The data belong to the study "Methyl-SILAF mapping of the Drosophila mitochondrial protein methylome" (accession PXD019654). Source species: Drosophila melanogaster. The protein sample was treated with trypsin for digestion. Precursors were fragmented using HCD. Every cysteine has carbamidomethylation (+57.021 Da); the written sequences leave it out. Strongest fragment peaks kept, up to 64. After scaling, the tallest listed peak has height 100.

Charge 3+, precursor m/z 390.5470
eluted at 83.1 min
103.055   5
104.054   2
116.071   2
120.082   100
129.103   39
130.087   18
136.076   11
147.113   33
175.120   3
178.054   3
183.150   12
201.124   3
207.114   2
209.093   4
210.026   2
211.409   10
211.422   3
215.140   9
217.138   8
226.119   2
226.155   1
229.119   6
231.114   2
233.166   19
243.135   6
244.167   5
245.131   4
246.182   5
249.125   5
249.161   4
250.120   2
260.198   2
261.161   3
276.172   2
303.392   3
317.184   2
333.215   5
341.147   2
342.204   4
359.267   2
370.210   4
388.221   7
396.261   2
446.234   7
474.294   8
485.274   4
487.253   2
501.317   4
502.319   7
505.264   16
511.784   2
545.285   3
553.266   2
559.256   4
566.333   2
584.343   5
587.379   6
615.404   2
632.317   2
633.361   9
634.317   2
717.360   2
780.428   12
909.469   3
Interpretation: FLEFKGDSVK, probability 99%
Formula: C55H84N12O16 | Mass error: +5.4 ppm | Bonds covered: 8 of 9 | Order not fixed by the main ion series: G6-D7
Peak annotations: 120.08 -> F immonium, 129.10 -> y1-H2O, 130.09 -> y1-NH3, 147.11 -> y1, 215.14 -> internal LE-CO, 233.17 -> a2, 243.14 -> internal LE, 246.18 -> y2, 261.16 -> b2, 276.17 -> internal FK, 317.18 -> y6++, 333.22 -> y3, 446.23 -> y8-H2O++, 487.25 -> y5-H2O, 505.26 -> y5, 511.78 -> y9++, 633.36 -> y6, 780.43 -> y7, 909.47 -> y8
Likely co-fragmented peptide: STKAPVIDLVK/3 at m/z 390.91, with 359.27 -> y3, 388.22 -> b4, 474.29 -> y4, 485.27 -> b5, 584.34 -> b6, 587.38 -> y5